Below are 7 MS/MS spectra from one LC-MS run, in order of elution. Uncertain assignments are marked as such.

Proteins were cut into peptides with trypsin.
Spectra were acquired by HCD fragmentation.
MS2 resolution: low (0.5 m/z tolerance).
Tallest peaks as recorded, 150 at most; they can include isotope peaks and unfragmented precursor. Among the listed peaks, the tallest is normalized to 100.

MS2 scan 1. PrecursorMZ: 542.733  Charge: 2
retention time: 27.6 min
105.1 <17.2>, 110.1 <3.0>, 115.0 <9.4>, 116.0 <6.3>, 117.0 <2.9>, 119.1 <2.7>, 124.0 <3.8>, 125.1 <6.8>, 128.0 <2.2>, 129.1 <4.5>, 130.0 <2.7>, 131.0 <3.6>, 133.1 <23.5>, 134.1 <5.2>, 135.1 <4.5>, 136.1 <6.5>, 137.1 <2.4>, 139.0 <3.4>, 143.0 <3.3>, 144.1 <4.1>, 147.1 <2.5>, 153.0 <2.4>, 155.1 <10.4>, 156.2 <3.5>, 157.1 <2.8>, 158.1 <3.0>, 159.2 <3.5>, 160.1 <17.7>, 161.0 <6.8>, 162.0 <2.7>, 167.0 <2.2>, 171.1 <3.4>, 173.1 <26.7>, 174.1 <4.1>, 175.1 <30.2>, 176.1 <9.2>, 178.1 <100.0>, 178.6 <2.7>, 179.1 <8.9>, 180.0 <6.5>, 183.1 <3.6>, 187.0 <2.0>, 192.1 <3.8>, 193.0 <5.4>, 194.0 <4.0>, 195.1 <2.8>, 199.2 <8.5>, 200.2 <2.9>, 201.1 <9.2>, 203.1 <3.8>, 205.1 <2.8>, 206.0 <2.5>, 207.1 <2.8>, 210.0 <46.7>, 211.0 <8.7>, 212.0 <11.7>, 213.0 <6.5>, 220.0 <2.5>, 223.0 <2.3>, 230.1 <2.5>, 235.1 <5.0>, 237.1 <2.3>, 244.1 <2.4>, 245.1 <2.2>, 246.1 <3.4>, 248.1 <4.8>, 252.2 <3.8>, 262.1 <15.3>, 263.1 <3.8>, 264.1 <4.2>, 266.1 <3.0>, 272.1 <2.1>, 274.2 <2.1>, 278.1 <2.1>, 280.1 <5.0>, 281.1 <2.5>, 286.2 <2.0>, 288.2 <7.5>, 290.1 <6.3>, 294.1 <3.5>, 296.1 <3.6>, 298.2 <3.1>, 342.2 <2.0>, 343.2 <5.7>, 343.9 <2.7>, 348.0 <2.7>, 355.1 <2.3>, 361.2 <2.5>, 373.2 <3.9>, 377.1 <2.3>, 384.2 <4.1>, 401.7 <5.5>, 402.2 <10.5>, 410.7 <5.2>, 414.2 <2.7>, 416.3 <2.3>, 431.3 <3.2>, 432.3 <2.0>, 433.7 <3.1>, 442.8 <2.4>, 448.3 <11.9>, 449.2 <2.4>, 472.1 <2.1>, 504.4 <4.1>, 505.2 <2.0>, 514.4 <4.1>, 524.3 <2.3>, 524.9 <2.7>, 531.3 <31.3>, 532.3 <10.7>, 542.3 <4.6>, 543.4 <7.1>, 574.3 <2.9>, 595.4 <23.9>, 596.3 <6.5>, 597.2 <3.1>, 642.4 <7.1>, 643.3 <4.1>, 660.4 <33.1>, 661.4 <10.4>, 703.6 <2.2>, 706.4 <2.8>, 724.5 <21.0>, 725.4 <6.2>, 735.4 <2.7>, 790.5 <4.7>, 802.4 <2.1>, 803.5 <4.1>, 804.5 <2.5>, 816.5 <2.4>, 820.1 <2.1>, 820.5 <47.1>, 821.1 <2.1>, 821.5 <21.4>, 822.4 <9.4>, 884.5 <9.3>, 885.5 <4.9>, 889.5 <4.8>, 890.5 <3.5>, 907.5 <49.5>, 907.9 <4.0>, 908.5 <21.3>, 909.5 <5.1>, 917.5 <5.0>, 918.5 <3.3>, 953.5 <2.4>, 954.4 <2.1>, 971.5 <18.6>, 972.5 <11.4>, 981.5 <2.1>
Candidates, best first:
1. LSC(+57.02)EM(+15.99)C(+57.02)IR | very likely, 90%
Modified residues: carbamidomethylation on C3, oxidation on M5 and carbamidomethylation on C6 | Chemical formula: C41H73N13O15S3 | Explained intensity: 18% | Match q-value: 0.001
Fragment assignments:
  173.1 a(2)
  175.1 y(1)
  201.1 b(2)
  288.2 y(2)
  343.2 b(3)-H2O
  448.3 y(3)
  449.2 y(3) isotope
  595.4 y(4)
  596.3 y(4) isotope
  706.4 y(5)-H2O
  724.5 y(5)
  725.4 y(5) isotope
  884.5 y(6)
  885.5 y(6) isotope
  953.5 y(7)-H2O
  971.5 y(7)
  972.5 y(7) isotope

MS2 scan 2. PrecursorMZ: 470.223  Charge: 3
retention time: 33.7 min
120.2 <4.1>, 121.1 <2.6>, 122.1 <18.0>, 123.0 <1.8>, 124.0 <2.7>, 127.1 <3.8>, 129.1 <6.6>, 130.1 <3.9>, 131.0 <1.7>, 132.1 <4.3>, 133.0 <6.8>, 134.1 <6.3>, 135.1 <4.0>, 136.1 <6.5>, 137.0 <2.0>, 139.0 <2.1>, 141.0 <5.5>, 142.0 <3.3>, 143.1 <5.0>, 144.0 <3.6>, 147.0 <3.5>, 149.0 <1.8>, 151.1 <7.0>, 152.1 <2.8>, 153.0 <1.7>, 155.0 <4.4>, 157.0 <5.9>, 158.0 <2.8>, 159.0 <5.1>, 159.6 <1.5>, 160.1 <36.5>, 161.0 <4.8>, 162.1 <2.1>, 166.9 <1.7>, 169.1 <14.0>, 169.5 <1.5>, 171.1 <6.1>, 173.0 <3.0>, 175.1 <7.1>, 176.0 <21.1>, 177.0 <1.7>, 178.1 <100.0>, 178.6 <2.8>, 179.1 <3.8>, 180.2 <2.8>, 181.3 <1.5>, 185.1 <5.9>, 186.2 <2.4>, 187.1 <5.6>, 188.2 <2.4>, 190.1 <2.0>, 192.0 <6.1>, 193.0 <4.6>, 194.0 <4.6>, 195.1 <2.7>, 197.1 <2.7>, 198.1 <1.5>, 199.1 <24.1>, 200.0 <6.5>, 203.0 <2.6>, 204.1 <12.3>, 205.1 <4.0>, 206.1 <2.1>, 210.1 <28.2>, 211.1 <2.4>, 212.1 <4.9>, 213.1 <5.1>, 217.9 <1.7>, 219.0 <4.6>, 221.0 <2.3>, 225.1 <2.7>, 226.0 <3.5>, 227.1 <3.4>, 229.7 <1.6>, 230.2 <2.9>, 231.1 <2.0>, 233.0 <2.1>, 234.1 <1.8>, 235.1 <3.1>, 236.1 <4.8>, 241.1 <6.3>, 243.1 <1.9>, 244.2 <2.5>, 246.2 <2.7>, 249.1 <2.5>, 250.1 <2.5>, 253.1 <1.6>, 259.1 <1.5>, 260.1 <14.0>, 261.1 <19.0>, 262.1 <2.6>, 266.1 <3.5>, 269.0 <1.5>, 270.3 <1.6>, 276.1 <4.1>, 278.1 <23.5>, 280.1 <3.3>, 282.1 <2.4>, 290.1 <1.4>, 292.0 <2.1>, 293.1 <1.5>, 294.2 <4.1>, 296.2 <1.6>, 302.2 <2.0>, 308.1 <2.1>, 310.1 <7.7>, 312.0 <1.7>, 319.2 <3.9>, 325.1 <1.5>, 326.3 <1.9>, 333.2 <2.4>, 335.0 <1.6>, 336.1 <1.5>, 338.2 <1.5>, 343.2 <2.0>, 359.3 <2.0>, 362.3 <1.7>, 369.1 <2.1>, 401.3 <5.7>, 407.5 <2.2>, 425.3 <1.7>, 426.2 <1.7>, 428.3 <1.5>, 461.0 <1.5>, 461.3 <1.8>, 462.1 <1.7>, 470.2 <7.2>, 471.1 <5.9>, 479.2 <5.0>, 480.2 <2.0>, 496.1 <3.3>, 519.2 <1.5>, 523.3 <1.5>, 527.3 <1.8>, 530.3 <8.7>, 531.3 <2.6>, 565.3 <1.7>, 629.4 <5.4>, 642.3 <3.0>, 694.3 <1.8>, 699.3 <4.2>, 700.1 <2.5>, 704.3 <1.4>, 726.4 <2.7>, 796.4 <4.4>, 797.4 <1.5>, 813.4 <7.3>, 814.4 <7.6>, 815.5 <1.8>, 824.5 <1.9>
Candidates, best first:
1. FQAAEAC(+57.02)AVAGEGK | long shot, 25%
Fragment assignments:
  147.0 y(1)
  204.1 y(2)
  276.1 b(2)
  333.2 y(3)

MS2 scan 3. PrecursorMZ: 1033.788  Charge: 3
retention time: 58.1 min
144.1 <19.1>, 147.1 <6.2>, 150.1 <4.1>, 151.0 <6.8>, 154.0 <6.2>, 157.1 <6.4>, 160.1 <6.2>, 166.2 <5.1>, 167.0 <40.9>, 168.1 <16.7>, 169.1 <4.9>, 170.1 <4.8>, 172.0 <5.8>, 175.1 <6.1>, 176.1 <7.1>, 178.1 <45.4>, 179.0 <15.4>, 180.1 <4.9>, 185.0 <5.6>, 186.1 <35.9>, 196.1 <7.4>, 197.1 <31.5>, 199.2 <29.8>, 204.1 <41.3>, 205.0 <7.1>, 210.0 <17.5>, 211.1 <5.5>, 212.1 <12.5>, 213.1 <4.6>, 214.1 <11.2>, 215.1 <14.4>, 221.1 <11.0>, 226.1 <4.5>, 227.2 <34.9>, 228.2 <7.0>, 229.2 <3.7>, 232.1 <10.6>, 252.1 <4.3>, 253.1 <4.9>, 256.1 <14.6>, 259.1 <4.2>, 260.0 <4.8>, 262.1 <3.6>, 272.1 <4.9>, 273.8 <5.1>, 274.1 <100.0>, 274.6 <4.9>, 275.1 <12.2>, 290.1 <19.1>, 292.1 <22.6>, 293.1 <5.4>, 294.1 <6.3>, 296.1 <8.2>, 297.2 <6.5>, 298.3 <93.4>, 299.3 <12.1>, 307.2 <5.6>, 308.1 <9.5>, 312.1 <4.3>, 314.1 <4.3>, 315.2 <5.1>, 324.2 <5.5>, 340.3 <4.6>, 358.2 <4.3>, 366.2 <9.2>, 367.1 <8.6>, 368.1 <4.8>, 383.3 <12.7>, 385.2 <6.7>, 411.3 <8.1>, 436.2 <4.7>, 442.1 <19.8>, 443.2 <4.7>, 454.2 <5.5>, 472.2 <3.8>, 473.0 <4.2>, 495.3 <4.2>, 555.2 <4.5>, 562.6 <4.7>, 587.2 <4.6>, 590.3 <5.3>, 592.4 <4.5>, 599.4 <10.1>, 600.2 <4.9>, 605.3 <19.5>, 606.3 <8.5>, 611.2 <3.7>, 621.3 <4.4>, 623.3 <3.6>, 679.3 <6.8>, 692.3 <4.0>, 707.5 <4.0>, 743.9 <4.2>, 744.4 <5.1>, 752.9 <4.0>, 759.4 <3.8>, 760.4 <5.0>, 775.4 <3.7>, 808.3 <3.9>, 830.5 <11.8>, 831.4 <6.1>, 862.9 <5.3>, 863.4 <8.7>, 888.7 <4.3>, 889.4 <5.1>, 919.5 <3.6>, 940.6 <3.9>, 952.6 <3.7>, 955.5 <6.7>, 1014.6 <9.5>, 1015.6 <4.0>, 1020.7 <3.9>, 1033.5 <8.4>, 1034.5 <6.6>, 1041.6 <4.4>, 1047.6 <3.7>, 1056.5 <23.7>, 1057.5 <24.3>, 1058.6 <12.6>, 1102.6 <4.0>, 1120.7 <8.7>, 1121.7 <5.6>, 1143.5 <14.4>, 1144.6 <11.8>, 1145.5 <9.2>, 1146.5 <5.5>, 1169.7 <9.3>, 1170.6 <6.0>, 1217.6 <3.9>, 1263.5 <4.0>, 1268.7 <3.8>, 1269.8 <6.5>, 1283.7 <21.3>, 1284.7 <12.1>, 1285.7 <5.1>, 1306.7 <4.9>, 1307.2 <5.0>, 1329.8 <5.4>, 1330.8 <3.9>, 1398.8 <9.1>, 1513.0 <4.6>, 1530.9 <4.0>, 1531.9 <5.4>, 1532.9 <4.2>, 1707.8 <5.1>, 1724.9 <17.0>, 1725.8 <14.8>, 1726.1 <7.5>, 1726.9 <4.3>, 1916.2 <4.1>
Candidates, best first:
1. QGEGDTRSGGDEQQELQDYGSEPFE(+57.02)KR | long shot, 20%
2. QGEGDTRSGGDEQQELQDYGSE(+57.02)PFEKR | long shot, 10%
3. QGEGDTRSGGDEQQELQDYGSEPFEK(+57.02)R | long shot, 5%
Localization is not certain.
Fragment assignments, taking the likeliest candidate:
  157.1 y(1)-H2O
  175.1 y(1)
  186.1 b(2)
  315.2 b(3)
  744.4 b(7)
  1020.7 y(16)++
  1047.6 b(19)++
  1169.7 y(9)
  1170.6 y(9) isotope
  1307.2 y(22)++

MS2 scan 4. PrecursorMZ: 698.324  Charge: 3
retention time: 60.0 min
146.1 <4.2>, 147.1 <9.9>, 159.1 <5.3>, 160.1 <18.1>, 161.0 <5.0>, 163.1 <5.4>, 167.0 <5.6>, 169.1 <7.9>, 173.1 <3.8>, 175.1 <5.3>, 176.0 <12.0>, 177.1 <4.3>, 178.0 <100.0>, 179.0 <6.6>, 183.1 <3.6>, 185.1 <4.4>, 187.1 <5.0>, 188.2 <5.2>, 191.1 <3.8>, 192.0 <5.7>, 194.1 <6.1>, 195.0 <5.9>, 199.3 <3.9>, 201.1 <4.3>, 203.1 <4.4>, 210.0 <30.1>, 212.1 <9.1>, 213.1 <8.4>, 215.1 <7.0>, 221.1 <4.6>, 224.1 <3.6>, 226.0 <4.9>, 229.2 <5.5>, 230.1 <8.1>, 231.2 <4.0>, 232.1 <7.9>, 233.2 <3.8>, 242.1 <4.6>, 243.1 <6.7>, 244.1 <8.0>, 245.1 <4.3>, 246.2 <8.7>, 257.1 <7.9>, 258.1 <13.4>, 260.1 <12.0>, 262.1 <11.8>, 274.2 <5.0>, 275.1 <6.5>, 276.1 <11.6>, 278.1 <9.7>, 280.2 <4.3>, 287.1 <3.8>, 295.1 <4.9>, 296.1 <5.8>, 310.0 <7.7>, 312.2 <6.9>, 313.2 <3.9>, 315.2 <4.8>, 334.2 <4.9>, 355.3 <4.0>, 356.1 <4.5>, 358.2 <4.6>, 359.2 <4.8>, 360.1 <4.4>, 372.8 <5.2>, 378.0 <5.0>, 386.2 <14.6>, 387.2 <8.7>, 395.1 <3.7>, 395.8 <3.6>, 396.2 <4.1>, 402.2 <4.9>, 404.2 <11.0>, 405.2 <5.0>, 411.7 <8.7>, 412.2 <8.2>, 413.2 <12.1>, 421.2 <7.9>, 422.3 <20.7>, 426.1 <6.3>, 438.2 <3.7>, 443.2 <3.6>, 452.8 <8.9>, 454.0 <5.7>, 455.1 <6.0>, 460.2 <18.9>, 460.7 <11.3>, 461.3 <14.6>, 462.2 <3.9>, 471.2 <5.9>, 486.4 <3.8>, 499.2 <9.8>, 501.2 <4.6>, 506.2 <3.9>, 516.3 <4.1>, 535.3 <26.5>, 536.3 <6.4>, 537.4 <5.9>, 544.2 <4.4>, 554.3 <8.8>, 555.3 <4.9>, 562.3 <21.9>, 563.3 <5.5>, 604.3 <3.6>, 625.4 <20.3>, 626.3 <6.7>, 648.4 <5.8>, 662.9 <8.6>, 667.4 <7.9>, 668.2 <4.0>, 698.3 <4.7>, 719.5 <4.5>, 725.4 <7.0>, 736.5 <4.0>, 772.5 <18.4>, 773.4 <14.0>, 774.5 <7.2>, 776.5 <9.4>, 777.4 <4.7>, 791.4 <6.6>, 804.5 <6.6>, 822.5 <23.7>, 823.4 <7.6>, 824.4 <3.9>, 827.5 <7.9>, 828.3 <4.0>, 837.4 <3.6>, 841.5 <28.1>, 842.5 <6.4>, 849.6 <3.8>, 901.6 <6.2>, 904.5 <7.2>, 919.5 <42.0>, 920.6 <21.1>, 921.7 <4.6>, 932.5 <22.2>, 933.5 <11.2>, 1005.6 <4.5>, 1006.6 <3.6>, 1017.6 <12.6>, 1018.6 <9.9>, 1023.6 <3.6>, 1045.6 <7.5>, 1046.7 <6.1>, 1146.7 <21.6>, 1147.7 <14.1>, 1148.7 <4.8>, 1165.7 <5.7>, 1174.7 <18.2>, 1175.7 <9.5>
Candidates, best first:
1. (+57.02)-AQRPDFC(+57.02)LEPPYTGPC(+57.02)K | likely, 75%
Fragment assignments:
  147.1 y(1)
  229.2 a(2)
  257.1 b(2)
  386.2 y(3)-H2O
  404.2 y(3)
  413.2 b(3)
  460.2 y(8)++
  461.3 y(4)
  462.2 y(4) isotope
  562.3 y(5)
  563.3 y(5) isotope
  625.4 b(5)
  626.3 b(5) isotope
  725.4 y(6)
  772.5 b(6)
  804.5 y(7)-H2O
  822.5 y(7)
  823.4 y(7) isotope
  919.5 y(8)
  920.6 y(8) isotope
  932.5 b(7)
  933.5 b(7) isotope
  1045.6 b(8)
  1046.7 b(8) isotope
  1174.7 b(9)
  1175.7 b(9) isotope

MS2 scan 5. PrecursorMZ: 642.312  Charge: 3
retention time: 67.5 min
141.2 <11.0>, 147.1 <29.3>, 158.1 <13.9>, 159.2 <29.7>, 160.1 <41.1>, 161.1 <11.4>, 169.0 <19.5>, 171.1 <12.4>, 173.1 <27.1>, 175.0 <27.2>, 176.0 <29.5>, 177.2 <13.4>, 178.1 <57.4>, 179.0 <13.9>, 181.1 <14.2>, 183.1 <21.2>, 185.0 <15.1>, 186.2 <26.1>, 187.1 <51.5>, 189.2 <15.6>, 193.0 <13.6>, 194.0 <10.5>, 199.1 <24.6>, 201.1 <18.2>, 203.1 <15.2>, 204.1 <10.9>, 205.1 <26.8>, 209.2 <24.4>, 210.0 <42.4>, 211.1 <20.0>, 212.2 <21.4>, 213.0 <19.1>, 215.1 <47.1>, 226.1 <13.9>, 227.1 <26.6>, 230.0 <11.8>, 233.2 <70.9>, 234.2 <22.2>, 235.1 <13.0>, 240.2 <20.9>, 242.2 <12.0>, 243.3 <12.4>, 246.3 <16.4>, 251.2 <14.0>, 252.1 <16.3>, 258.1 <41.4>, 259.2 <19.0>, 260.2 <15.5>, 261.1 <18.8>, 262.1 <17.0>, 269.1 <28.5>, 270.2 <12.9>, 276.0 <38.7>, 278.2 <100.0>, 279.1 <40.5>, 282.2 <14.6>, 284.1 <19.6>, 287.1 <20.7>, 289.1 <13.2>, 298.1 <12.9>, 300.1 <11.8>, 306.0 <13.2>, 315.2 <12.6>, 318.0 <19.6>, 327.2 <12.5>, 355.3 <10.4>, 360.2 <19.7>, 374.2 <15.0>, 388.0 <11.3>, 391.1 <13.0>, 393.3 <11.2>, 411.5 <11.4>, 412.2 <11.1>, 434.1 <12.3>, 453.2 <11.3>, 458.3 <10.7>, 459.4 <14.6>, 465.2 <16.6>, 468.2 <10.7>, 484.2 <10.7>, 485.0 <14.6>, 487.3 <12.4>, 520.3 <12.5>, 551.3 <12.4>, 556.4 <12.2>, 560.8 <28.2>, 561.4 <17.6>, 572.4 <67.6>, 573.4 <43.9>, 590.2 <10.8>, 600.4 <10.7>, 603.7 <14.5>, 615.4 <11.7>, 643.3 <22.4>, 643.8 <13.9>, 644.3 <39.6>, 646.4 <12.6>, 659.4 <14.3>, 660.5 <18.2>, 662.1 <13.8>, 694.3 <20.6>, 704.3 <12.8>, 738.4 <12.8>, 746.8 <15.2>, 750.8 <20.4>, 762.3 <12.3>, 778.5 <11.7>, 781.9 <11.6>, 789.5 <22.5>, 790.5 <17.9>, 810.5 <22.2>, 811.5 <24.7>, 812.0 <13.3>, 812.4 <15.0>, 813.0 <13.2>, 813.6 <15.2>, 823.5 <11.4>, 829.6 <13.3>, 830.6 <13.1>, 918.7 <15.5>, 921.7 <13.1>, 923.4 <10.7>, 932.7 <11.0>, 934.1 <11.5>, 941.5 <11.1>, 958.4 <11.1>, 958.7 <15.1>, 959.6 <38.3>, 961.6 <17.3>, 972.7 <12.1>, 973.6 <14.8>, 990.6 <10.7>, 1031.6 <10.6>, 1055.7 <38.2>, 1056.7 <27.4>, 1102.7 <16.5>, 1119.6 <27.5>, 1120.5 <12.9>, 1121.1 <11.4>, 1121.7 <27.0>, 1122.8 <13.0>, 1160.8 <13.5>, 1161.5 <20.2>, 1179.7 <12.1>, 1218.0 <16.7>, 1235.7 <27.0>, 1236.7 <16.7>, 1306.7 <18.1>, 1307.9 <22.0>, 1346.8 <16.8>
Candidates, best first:
1. (+57.02)-TFGAGEADC(+57.02)GLRPLFEK | very likely, 85%
Modified residues: carbamidomethylation on the N-terminus and carbamidomethylation on C9 | Chemical formula: C84H129N23O27S | Explained intensity: 12% | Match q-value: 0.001
Fragment assignments:
  147.1 y(1)
  159.2 b(1)
  276.0 y(2)
  278.2 a(2)
  306.0 b(2)
  434.1 b(4)
  781.9 y(14)++
  789.5 y(6)
  810.5 y(15)++
  959.6 y(8)
  1119.6 y(9)
  1120.5 y(9) isotope

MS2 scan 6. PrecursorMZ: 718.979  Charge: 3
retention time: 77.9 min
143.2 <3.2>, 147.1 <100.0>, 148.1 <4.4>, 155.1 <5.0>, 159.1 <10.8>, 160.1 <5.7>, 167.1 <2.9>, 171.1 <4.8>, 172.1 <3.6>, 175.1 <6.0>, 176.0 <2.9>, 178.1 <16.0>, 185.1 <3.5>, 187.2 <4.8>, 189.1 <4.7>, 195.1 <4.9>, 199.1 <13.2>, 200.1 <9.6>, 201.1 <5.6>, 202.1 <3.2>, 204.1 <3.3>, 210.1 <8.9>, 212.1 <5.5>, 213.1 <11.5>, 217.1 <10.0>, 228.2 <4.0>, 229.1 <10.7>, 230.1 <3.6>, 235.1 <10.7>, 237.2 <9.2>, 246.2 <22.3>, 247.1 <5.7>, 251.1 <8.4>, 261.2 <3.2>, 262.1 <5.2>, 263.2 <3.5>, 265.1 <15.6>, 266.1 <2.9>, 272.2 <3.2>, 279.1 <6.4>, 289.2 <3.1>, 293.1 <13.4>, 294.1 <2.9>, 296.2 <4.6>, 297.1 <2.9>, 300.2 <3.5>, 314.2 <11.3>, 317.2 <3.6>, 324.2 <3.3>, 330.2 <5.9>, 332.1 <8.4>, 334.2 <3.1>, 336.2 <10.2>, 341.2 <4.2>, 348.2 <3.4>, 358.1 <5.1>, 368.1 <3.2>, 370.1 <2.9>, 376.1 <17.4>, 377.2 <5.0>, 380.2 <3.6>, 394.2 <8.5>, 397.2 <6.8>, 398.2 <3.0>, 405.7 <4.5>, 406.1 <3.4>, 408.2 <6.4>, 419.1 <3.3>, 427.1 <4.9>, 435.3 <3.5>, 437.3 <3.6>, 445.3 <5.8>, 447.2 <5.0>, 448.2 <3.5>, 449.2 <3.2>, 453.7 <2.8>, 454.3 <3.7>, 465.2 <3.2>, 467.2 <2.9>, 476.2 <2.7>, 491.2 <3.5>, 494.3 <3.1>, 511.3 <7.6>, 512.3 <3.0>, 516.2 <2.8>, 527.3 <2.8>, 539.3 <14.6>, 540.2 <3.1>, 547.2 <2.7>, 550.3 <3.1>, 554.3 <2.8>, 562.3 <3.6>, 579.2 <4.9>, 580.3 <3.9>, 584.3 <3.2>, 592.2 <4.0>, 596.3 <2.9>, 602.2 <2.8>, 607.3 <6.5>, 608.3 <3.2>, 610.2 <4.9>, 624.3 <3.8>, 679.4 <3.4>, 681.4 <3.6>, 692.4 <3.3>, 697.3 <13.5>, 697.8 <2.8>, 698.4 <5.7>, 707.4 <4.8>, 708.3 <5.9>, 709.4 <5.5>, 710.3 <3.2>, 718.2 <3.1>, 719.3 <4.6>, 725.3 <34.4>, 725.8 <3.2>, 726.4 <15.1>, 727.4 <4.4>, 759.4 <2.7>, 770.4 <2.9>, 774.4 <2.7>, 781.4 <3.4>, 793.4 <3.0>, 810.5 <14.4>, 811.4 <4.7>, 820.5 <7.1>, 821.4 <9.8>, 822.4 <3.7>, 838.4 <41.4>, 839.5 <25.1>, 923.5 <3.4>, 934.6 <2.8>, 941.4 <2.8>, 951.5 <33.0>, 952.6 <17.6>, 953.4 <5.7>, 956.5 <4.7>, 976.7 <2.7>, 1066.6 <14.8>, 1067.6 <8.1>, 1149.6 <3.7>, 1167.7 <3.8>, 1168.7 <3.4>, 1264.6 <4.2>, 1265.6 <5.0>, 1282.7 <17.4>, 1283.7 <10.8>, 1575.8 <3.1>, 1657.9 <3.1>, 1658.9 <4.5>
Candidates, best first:
1. GNDDHWIIDTDYETYAVQ | near certain, 99%
Modified residues: none | Chemical formula: C95H131N23O35 | Explained intensity: 39% | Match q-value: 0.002
Fragment assignments:
  147.1 y(1)
  159.1 immonium W
  229.1 y(2)-NH3
  246.2 y(2)
  317.2 y(3)
  539.3 b(5)
  540.2 b(5) isotope
  584.3 b(10)++
  692.4 y(6)-H2O
  697.3 a(6)
  708.3 b(6)-NH3
  725.3 b(6)
  810.5 a(7)
  820.5 b(7)-H2O
  821.4 b(7)-NH3
  822.4 b(7)-NH3 isotope
  838.4 b(7) or b(14)++
  951.5 b(8)
  952.6 b(8) isotope
  1066.6 b(9)
  1067.6 b(9) isotope
  1167.7 b(10)
  1168.7 b(10) isotope
  1264.6 b(11)-H2O
  1282.7 b(11)
  1283.7 b(11) isotope

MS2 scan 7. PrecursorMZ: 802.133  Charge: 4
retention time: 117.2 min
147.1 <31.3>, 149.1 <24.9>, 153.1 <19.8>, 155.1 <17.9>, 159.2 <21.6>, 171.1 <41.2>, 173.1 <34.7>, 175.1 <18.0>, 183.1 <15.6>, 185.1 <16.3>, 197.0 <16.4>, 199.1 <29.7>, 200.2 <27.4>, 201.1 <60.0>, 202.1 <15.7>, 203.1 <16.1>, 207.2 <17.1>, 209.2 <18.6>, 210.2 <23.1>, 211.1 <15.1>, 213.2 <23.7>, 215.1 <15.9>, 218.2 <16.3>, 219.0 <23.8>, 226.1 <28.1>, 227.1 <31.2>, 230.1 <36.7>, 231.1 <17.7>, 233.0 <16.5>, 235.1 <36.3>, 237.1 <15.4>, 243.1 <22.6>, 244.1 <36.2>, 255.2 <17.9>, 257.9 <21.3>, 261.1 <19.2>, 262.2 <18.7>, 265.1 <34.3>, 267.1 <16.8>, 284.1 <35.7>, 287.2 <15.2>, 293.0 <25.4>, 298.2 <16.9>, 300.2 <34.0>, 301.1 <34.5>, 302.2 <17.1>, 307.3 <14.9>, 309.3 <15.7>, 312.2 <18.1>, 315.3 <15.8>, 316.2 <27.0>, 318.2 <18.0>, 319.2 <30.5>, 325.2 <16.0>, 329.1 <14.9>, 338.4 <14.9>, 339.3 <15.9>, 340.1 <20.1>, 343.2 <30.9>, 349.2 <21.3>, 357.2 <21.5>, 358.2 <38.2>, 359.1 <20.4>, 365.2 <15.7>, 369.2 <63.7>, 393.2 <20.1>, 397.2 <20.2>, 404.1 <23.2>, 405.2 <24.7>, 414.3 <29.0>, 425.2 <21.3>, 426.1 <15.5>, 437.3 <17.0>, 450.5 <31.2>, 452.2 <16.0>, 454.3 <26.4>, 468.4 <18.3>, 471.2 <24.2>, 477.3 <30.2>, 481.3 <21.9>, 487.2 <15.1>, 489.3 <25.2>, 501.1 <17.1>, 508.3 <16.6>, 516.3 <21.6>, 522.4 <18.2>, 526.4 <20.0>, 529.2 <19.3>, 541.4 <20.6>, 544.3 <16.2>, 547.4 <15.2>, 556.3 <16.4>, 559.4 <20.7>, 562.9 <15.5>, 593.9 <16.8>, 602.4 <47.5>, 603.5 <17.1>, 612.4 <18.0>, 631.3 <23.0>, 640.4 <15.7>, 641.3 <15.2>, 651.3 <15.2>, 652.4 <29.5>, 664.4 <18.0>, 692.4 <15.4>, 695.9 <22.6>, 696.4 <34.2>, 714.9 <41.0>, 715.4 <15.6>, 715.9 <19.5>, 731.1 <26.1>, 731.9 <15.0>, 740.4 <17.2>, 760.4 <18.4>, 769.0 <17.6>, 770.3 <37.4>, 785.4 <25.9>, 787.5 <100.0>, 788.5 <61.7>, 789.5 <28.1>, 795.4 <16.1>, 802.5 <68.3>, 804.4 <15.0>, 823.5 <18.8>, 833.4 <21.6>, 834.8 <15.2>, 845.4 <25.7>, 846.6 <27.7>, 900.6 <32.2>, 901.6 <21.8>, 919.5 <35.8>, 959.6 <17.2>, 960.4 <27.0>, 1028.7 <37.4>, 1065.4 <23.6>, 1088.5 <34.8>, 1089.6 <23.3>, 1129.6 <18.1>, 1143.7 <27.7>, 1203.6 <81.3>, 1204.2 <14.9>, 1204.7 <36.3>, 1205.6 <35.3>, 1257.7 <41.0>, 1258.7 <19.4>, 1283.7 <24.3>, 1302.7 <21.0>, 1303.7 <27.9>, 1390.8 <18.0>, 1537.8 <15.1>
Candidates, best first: no peptide assigned